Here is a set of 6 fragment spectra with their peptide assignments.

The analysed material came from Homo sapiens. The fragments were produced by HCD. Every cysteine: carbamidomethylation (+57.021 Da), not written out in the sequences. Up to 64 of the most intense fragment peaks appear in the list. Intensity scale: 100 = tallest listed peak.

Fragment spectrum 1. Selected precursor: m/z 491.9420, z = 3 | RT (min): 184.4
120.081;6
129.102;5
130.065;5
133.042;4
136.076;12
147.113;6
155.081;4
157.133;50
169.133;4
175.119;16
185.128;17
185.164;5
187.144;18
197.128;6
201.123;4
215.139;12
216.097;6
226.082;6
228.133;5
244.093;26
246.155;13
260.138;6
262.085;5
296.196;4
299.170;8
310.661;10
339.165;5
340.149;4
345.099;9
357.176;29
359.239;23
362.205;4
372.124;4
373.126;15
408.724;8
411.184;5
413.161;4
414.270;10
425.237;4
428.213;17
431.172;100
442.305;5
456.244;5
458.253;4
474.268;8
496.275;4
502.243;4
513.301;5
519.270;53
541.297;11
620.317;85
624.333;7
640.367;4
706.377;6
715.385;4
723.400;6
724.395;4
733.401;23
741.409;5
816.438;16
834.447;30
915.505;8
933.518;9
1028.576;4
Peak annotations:
133.042	Imm-C(cam)
157.133	a2
175.119	y1
185.128	b2
187.144	int. TL-CO
197.128	int. TL-H2O
201.123	int. VT
215.139	int. TL
216.097	int. NE-CO
226.082	int. NE-H2O
228.133	int. LN
244.093	int. NE
246.155	y2
260.138	y4++
262.085	int. TC
299.170	b3
310.661	y5++
339.165	int. LNE-H2O
357.176	int. LNE
359.239	y3
408.724	y7-H2O++
411.184	b4-NH3
428.213	b4
456.244	int. NELV
458.253	y8-H2O++
502.243	y4-NH3
513.301	a5
519.270	y4
541.297	b5
620.317	y5
640.367	b6
715.385	y6-H2O
723.400	b7-H2O
733.401	y6
741.409	b7
816.438	y7-H2O
834.447	y7
915.505	y8-H2O
933.518	y8
Interpretation: ALNELVTLTCLAR
ID confidence: confident
Runners-up: none close
Bonds covered: 11 of 12

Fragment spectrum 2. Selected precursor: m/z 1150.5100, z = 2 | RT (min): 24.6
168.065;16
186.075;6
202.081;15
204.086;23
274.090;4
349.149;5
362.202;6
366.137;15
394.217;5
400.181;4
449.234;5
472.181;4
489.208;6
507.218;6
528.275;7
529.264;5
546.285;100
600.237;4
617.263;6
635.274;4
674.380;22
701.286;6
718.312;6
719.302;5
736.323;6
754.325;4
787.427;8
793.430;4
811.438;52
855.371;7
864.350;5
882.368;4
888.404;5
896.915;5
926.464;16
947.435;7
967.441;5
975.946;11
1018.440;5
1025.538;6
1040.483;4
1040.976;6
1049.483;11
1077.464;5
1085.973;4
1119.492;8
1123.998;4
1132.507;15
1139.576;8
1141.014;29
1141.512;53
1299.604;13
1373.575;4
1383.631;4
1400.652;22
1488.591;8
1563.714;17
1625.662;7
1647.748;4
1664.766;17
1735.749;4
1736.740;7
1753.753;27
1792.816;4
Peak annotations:
202.081	b2
349.149	b3
362.202	y3
400.181	int. PSNT
449.234	y4
489.208	b5-H2O
507.218	b5
528.275	y5-H2O
529.264	y5-NH3
546.285	y5
617.263	b6-H2O
635.274	b6
674.380	y6
718.312	b7-H2O
719.302	b7-NH3
736.323	b7
793.430	y7-H2O
811.438	y7
888.404	y15-NH3++
896.915	y15++
926.464	y8
947.435	y16++
967.441	y17-NH3++
975.946	y17++
1025.538	y9
1040.483	y18-H2O++
1040.976	y18-NH3++
1049.483	y18++
1139.576	y10
1141.014	precursor-H2O++
1141.512	precursor-NH3++
1299.604	y11
1373.575	b12
1383.631	y12-NH3
1400.652	y12
1488.591	b13
1563.714	y13
1625.662	b14
1647.748	y14-NH3
1664.766	y14
1735.749	b15-H2O
1736.740	b15-NH3
1753.753	b15
1792.816	y15
Interpretation: SNFGTQTYTCNVDHKPSNTK at M+1
ID confidence: fairly confident
Runners-up: none close
Bonds covered: 16 of 19; Protein: Immunoglobulin heavy constant gamma 2 (IGHG2, P01859)

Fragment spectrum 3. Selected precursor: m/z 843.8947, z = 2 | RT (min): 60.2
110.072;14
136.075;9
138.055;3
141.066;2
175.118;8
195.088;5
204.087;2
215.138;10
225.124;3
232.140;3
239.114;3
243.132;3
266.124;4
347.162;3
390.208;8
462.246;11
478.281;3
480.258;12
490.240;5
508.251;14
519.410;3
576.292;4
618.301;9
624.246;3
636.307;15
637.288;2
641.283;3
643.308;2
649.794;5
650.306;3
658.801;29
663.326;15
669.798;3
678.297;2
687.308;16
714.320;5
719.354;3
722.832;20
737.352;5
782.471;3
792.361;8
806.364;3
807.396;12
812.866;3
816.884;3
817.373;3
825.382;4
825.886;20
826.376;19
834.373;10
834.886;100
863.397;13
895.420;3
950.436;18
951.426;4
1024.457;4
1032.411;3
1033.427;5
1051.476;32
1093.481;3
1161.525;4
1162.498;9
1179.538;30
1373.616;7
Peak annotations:
110.072	Imm-H
175.118	y1
195.088	int. GH
215.138	a2
225.124	b2-H2O
232.140	y2
243.132	b2
266.124	int. HQ
390.208	y4
480.258	a5
490.240	b5-H2O
508.251	b5
576.292	y5
618.301	b6-H2O
636.307	b6
649.794	y12-H2O++
658.801	y12++
663.326	y6
678.297	y13-H2O++
687.308	y13++
714.320	y14-NH3++
719.354	b7-H2O
722.832	y14++
737.352	b7
792.361	y7
806.364	b8-H2O
834.886	precursor-H2O++
863.397	y8
895.420	b9
950.436	y9
1024.457	b10
1051.476	y10
1093.481	b11-H2O
1161.525	y11-H2O
1162.498	y11-NH3
1179.538	y11
1373.616	y13
Interpretation: ELAGHQTSAESWGTGR
ID confidence: confident
Runners-up: none close
Bonds covered: 13 of 15; Protein: Large ribosomal subunit protein uL4 (RPL4, P36578)

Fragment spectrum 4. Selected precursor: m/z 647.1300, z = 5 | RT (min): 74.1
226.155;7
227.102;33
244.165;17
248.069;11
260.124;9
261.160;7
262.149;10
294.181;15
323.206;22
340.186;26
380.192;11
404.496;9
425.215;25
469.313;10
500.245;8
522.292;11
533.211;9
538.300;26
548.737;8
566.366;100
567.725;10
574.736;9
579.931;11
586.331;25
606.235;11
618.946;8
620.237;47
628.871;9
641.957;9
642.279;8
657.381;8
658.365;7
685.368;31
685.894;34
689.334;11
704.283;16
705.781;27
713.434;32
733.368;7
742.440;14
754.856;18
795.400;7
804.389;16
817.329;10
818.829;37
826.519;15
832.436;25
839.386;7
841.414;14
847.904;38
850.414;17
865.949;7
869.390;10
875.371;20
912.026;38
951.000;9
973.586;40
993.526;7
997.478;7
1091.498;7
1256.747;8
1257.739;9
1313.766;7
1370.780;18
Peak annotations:
226.155	y2-H2O
244.165	y2
248.069	a2
323.206	int. PPK
340.186	int. PEL
469.313	y4
566.366	y5
628.871	y11++
657.381	y12++
685.894	y13++
713.434	y6
742.440	y14++
826.519	y7
912.026	y17++
973.586	y8
1256.747	y11
1257.739	y11 13C
1313.766	y12
1370.780	y13
Interpretation: CDTPPPCPRCPAPELLGGPSVFLFPPKPK
ID confidence: fairly confident
Runners-up: none close
Bonds covered: 11 of 28; Protein: Immunoglobulin heavy constant gamma 3 (IGHG3, P01860)

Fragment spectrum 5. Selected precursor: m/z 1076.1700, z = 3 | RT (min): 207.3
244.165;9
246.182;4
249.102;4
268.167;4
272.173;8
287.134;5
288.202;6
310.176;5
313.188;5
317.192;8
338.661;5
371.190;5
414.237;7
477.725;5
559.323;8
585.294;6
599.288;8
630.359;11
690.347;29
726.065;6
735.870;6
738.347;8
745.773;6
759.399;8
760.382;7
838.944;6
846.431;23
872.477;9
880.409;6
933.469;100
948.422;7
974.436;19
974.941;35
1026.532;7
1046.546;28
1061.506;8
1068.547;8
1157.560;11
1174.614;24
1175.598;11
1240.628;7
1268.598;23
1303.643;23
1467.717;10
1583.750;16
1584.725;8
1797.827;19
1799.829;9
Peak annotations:
317.192	y3
371.190	int. EQL
559.323	y5
630.359	y6
759.399	y7
846.431	y8
933.469	y9
1046.546	y10
1157.560	y11-NH3
1174.614	y11
1303.643	y12
1797.827	y16
Interpretation: KVDEFPLCGHM(+15.99)VSDEYEQLSSEALEAAR
ID confidence: fairly confident
Runners-up: none close
Bonds covered: 10 of 27; Protein: Large ribosomal subunit protein uL16 (RPL10, P27635)

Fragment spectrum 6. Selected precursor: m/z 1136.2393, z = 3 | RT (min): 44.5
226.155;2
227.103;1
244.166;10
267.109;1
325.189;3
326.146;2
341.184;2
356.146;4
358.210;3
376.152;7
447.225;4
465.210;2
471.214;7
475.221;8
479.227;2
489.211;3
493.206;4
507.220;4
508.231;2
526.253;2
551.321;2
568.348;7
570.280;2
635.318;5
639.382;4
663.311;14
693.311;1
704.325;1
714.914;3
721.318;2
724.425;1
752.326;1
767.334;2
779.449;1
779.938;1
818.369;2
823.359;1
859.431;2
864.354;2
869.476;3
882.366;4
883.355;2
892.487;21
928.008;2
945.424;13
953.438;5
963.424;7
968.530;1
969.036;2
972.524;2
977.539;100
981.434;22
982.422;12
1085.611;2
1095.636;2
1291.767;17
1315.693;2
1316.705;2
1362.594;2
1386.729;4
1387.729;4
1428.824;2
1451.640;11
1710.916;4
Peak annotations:
226.155	y2-H2O
244.166	y2
267.109	int. EH
325.189	int. PLN
341.184	y3-NH3
358.210	y3
551.321	y5-NH3
568.348	y5
639.382	y6
869.476	y8
892.487	y16++
928.008	y17++
968.530	y18-H2O++
969.036	y18-H2O++ 13C
977.539	y18++
1095.636	y10
Interpretation: (+43.01)-WYHTFYNELRVAPDEHPILLTEAPLNPK
ID confidence: fairly confident
Runners-up: none close
Bonds covered: 9 of 27; Protein: Beta-actin-like protein 2 (ACTBL2, Q562R1)